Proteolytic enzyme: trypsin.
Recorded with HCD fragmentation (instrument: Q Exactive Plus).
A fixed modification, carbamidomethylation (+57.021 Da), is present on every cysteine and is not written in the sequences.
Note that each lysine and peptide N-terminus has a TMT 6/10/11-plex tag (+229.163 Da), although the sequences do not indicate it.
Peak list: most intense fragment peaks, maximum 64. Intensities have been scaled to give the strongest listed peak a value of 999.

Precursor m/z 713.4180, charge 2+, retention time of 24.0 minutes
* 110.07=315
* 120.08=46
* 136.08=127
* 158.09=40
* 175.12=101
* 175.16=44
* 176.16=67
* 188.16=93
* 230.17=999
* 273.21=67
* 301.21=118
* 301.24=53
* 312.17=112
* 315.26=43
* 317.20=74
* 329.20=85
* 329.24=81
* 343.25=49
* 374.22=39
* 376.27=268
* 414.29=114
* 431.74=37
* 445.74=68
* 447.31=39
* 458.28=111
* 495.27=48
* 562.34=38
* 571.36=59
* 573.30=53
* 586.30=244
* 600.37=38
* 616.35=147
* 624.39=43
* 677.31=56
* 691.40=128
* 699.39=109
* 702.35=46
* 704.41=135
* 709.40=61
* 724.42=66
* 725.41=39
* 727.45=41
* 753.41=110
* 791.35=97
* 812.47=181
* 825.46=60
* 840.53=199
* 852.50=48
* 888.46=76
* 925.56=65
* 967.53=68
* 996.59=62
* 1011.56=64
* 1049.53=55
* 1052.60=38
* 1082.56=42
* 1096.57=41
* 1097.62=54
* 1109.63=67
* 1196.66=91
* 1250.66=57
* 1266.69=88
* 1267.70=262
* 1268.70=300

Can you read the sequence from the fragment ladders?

Charge 2+ and m/z 713.4180 put the neutral mass of the precursor at 1424.821 Da.

y series, C-terminal residue first, counted from water plus a proton (19.018):
y1 175.12: +156.10 = R
y3 329.20: +154.08 = a gap that could be G + P
y? 727.45: +398.25 = a gap that this step does not resolve
y? 840.53: +113.08 = L/I
y? 1052.60: +212.07 = a gap that could be D + P
y? 1109.63: +57.03 = G
MH+ minus the last y ion: 316.20 = S with the terminal +229.16

b ladder from the N-terminus, baseline proton = 1.007:
b1 317.20: +316.19 = S with the terminal +229.16
b2 374.22: +57.02 = G
b4 586.30: +212.08 = a gap that could be D + P
b5 699.39: +113.09 = L/I
b6 812.47: +113.08 = L/I
b7 925.56: +113.09 = L/I
b8 996.59: +71.03 = A
b9 1097.62: +101.03 = T
Last b ion to whole peptide (MH+, less water): 310.20 = a gap that this step does not resolve

The steps fix SG{212.08}LLLAT{154.08}R, where a mass stands for residues that they leave open. L = Leu or Ile.

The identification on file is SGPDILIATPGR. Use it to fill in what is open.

PD accounts for the 212.08 gap (calc. 212.080).
PG accounts for the 154.08 gap (calc. 154.074).
The whole peptide comes to 1424.819 Da, against 1424.821 measured.

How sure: firm
Fragment matches:
m/z 158.09: y1-NH3
m/z 175.12: y1
m/z 230.17: cleaved tag
m/z 312.17: y3-NH3
m/z 317.20: b1
m/z 329.20: y3
m/z 374.22: b2
m/z 586.30: b4
m/z 699.39: b5
m/z 704.41: precursor-H2O^2+
m/z 727.45: y7
m/z 812.47: b6
m/z 840.53: y8
m/z 925.56: b7
m/z 996.59: b8
m/z 1052.60: y10
m/z 1097.62: b9
m/z 1109.63: y11